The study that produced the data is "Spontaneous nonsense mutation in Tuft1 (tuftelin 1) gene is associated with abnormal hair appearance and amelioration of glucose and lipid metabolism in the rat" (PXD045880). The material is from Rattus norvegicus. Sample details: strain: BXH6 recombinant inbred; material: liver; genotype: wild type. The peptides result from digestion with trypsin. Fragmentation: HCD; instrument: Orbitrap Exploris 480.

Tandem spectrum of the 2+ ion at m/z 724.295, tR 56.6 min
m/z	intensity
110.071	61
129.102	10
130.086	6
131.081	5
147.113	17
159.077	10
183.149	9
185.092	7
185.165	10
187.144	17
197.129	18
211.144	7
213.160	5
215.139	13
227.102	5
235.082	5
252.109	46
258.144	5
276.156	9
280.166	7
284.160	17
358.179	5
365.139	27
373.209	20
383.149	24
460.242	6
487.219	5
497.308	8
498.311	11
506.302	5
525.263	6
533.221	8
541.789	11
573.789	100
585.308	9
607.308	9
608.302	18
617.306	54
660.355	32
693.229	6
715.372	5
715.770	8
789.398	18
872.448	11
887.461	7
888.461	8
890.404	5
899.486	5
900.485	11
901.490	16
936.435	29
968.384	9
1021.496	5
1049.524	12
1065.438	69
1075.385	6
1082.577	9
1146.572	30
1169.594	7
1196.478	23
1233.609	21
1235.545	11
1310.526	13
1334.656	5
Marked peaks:
| m/z | ion |
|---|---|
| 147.11 | y1+ +K |
| 276.16 | y2+ +E |
| 373.21 | y3+ +P |
| 460.24 | y4+ +S |
| 607.31 | y5+ +F |
| 968.38 | y8+ +PC(mmts)D |
| 1065.44 | y9+ +P |
| 533.22 | y9++ |
| 1196.48 | y10+ +M |
| 1310.53 | y11+ +N |
| 252.11 | b2+ +HN |
| 383.15 | b3+ +M |
| 1075.39 | b9+ |
| 129.10 | y1-H2O+ |
| 130.09 | y1-NH3+ |
| 258.14 | y2-H2O+ |
| 235.08 | b2-NH3+ |
| 365.14 | b3-H2O+ |
| 110.07 | imm H |
Best match: HNMPPC(mmts)DFSPEK (very high)
Calculated monoisotopic mass: 1446.5730 Da | Share of listed intensity explained: 38% | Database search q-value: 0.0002 | Protein match: Alanine--glyoxylate aminotransferase 2, mitochondrial (Agxt2, Q64565) | Position in protein: 44-55 | Protein's organism: Rattus norvegicus
Probably co-isolated: ITSPLM(ox)EPSSIEK, 2+, precursor 724.38. Ions: b2+ 215.14, y6+ 660.36, y7+ 789.40, y8+ 936.44, y9+ 1049.52, y10+ 1146.57, y11+ 1233.61, y12+ 1334.66